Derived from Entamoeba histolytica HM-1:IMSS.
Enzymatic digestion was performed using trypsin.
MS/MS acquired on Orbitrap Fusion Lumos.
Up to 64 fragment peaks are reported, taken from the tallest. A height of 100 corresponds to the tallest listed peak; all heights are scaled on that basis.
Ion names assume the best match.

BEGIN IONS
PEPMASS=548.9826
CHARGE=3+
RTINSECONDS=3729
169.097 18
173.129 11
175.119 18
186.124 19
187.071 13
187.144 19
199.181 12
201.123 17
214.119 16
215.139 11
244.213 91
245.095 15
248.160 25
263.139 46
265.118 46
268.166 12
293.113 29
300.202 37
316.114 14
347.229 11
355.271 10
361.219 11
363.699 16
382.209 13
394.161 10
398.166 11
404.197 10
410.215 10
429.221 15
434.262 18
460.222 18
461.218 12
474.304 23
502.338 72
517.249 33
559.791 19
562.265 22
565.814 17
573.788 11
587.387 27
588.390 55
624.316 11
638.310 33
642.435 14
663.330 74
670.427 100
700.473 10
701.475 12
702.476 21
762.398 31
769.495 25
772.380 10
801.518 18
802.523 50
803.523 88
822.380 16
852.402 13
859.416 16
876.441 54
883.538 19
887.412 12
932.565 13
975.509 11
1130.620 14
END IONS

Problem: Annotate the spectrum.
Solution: 248.160 [y2+], 268.166 [internal PAV], 300.202 [b5++], 347.229 [y3+], 355.271 [b3+], 382.209 [internal PAVN], 434.262 [y4+], 502.338 [b4+], 642.435 [a6+], 663.330 [y6+], 670.427 [b6+], 762.398 [y7+], 769.495 [b7+], 859.416 [y8-NH3+], 876.441 [y8+], 883.538 [b8+], 975.509 [y9+]

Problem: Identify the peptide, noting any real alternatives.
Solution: KLLFPAVNVNDSVTK (0.99)

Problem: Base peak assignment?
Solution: Identity of m/z 670.427: b6+ - the first 6 residues (KLLFPA), charge 1+.

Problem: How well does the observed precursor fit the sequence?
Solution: Expected m/z 548.9822; deviation +0.8 ppm.